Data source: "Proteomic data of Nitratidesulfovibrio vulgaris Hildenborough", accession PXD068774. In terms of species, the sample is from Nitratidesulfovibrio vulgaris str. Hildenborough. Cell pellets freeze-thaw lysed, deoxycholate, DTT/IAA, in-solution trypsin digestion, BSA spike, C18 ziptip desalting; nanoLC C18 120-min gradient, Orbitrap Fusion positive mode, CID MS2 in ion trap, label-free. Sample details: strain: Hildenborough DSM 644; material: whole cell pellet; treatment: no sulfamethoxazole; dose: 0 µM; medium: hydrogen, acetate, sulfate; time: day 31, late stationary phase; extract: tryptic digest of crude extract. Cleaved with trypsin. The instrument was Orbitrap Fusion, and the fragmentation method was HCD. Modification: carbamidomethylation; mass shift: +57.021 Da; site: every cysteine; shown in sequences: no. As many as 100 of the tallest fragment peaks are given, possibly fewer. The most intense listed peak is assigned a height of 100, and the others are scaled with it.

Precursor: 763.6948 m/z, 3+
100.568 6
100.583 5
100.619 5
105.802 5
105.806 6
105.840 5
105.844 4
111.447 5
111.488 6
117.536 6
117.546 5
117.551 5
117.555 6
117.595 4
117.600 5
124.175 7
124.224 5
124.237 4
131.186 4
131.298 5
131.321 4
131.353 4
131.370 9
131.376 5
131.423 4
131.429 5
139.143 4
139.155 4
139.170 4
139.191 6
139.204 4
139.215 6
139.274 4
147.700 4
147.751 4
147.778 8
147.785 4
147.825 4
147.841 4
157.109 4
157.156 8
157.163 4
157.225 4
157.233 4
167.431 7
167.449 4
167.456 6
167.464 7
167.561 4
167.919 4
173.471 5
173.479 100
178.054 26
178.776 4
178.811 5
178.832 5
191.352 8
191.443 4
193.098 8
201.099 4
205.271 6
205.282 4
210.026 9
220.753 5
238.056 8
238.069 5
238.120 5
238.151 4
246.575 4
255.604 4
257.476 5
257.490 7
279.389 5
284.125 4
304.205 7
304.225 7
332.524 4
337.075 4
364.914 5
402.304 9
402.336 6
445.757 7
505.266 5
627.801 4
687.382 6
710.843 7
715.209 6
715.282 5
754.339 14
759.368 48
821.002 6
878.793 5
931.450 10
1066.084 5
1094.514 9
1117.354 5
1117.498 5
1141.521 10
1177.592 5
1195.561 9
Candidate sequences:
1) QTSPADTAPPQTYDEGLEGGVR (confidence 0.90)
Theoretical neutral mass: 2288.0557 Da
Mass error: +3.0 ppm
Bond coverage: 6 of 21
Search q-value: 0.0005
Protein: DNA mismatch repair protein MutL (mutL, Q72ET5)
Protein positions: 541-562
Measured neutral mass: 2288.063 Da
Assigned peaks:
y14^2	759.368
b8-H2O	754.339
y9	931.450
b12	1195.561
b11	1094.514
y13^2	710.843
y7	687.382
y1-H2O	157.109